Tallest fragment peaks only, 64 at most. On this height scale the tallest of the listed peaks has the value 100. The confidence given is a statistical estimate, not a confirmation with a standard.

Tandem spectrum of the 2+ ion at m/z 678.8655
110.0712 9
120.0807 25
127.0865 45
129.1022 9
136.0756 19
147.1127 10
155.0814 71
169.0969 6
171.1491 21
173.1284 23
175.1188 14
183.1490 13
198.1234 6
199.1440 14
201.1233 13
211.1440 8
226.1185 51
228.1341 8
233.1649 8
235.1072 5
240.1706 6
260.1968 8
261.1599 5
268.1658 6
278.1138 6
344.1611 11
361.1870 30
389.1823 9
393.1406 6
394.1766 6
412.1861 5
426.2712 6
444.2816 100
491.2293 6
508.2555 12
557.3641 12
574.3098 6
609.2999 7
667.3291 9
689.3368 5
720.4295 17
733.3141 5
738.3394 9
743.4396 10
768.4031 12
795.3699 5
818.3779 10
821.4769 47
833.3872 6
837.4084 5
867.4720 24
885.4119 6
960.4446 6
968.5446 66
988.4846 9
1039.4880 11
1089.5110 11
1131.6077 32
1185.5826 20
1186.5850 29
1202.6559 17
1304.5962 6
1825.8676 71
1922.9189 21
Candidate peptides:
- GPAYFTYIPSLK | firm, 99%
Formula: C67H97N13O17
Monoisotopic mass: 1355.7125 Da
Precursor mass error: +2.9 ppm
Matched intensity: 60%
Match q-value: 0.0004
Precursor neutral mass: 1355.716 Da
Assigned peaks:
147.11: y1
260.20: y2
444.28: y4
557.36: y5
720.43: y6
821.48: y7
968.54: y8
1131.61: y9
1202.66: y10
155.08: b2
226.12: b3
389.18: b4
129.10: y1-H2O
426.27: y4-H2O
127.09: a2
198.12: a3
361.19: a4
169.10: int. PA
173.13: int. SL-CO
183.15: int. IP-CO
201.12: int. SL
211.14: int. IP
235.11: int. AY
394.18: int. YFT-H2O
412.19: int. YFT
120.08: F immonium
136.08: Y immonium

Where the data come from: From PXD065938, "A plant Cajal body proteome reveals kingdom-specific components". The sample comes from Nicotiana benthamiana. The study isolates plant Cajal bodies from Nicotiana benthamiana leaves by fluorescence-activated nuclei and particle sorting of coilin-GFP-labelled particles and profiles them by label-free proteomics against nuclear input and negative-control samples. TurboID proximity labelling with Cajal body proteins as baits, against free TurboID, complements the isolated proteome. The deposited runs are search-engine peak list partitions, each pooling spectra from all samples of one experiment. Conditions of this sample: material: leaf nuclear fractions and isolated Cajal bodies; extract: fluorescence-activated sorted nuclei and particles, crosslink reversed; method: label-free, Orbitrap Exploris 480, top20 HCD; pooled peak list. The protein sample was treated with trypsin for digestion. Processing: isotope clusters collapsed and converted to charge 1; other peaks left as measured.